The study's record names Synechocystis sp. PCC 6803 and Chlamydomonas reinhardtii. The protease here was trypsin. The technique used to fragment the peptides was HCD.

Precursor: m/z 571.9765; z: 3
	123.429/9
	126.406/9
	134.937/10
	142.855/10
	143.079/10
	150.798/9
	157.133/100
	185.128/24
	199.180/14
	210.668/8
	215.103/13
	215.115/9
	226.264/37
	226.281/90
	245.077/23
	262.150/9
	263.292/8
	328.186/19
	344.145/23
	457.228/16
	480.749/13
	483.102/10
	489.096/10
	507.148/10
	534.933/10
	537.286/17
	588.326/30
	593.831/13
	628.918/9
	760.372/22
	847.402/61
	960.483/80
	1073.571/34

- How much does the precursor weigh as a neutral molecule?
  1712.908 Da; that is (m/z − 1.00728) times 3.

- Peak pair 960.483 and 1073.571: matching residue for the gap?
  Subtraction gives 113.088, which matches the residue mass of leucine or isoleucine (L/I) (113.084).

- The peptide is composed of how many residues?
  15 residues in total.

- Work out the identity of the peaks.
  588.326 = y4; 760.372 = y6 +GD; 847.402 = y7 +S; 960.483 = y8 +L; 480.749 = y8++; 1073.571 = y9 +I; 537.286 = y9++; 593.831 = y10++ +L; 185.128 = b2 +AI; 157.133 = a2; 215.103 = int. DV; 245.077 = int. ED; 328.186 = int. DVL; 344.145 = int. EDV; 457.228 = int. IEDV

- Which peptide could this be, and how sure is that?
  AIEDVLILSGDHLYR [near certain, 99%]

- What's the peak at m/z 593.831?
  The ion y10++ accounts for m/z 593.831: the last 10 residues (LILSGDHLYR), charge 2+.